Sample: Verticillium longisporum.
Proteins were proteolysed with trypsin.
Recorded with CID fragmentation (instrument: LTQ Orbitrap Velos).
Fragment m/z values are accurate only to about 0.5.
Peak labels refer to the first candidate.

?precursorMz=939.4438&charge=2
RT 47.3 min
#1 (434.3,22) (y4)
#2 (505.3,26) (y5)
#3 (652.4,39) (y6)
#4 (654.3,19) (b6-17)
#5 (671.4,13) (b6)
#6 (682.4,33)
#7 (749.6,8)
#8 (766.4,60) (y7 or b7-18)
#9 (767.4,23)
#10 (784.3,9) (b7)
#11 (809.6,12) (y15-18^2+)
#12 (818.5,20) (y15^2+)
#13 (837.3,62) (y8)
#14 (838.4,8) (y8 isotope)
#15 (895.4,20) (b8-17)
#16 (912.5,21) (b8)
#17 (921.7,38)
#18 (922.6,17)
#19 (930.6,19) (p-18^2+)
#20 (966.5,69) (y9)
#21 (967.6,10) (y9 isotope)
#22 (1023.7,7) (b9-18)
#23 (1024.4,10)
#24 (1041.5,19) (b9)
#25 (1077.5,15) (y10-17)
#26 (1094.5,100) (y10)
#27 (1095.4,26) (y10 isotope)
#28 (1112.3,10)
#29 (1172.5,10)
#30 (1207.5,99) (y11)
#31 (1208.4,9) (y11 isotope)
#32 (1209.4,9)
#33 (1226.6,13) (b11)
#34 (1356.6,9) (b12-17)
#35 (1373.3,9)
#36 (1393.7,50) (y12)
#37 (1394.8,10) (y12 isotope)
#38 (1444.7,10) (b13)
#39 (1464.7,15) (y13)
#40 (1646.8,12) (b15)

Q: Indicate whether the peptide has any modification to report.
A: None.

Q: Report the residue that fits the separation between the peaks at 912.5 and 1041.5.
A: The spacing comes out at 129.0. That corresponds to glutamate (E), residue mass 129.0.

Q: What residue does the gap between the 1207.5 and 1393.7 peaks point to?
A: Peak-to-peak difference 186.2; matches tryptophan (W), residue mass 186.1.

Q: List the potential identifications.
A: LEGNAWLQEANFASDGR
Confidence: almost certain, 99%